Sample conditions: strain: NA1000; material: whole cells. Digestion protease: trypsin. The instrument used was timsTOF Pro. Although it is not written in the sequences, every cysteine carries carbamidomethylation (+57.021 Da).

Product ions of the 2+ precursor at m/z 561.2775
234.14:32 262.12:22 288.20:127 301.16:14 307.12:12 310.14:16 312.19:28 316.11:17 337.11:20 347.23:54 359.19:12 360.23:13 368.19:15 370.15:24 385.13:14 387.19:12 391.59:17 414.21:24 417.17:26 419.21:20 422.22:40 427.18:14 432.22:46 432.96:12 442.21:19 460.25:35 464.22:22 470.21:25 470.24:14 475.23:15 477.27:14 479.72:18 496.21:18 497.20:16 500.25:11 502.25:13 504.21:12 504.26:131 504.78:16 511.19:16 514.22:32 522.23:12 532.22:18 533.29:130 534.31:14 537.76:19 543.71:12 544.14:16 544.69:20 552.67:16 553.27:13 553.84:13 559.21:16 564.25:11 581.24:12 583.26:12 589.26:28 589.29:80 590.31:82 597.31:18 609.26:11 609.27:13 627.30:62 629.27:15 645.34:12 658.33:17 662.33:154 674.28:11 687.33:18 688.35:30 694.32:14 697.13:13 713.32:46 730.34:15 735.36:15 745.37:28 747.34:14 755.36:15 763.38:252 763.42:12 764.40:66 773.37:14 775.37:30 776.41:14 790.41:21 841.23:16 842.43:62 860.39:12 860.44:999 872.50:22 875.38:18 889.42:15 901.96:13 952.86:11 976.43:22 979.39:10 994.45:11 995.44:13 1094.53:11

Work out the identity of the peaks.
y2 234.14
b3 262.12
internal-EGE 316.11
y3 347.23
internal-GELS 387.19
b5-H2O 442.21
y9++ 504.26
y5 533.29
b6 589.26
internal-PTEGEL 627.30
y6 662.33
y7-H2O 745.37
y7 763.38
y8-H2O 842.43
y8 860.44

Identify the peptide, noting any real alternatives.
GGFPTEGELSK
Estimated confidence: 99%
Next best: none found
Further peaks fit a co-eluting peptide: ETIDRDYTVEGDLR/3 at m/z 561.27, with y2 288.20, y4 460.25, y5 589.29, b6 730.34, b8 994.45